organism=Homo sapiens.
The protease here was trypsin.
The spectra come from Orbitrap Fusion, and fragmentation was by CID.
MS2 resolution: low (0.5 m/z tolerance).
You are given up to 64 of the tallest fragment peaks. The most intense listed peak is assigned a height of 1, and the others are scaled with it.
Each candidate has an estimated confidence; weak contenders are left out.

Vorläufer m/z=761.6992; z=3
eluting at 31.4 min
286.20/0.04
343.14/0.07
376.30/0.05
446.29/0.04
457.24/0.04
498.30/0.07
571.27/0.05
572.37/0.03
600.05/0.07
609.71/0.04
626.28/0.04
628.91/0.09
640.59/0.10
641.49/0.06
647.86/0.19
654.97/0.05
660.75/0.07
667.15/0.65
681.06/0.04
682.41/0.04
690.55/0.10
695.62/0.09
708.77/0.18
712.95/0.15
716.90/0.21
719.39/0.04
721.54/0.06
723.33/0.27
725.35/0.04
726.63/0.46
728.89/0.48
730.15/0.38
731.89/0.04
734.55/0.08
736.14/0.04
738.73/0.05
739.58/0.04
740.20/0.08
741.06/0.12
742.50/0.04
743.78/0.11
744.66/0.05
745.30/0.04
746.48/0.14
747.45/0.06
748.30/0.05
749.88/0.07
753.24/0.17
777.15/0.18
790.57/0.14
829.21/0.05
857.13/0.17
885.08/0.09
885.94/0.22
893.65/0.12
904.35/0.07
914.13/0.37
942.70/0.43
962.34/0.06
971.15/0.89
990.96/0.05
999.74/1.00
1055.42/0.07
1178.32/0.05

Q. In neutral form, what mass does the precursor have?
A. The expression (m/z − 1.00728) × 3 evaluates to 2282.076 Da.

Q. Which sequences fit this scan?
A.
* (ac)-GWGGGGGC(cam)TPRPPIHQQPPER [99%]

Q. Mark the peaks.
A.
b(3)	343.14
b(5)	457.24
y(4)	498.30
b(7)	571.27
y(10)^2+	600.05
y(5)	626.28
y(17)^3+	628.91
b(13)^2+	640.59
y(18)^3+	647.86
y(19)^3+	667.15
y(12)^2+	726.63
y(20)^3+	728.89
y(13)^2+	777.15
y(14)^2+	857.13
y(15)^2+	885.94
b(17)^2+	893.65
y(16)^2+	914.13
y(17)^2+	942.70
y(18)^2+	971.15
y(19)^2+	999.74

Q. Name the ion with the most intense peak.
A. m/z 999.74 is identified as y(19)^2+, representing the last 19 residues (GGGGGCTPRPPIHQQPPER), charge 2+.

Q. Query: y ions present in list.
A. y4, y5, y10, y12, y13, y14, y15, y16, y17, y18, y19 and y20.

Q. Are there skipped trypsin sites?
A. None present.

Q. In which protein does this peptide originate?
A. Major facilitator superfamily domain-containing protein 10 (MFSD10, Q14728), residues 2 to 22.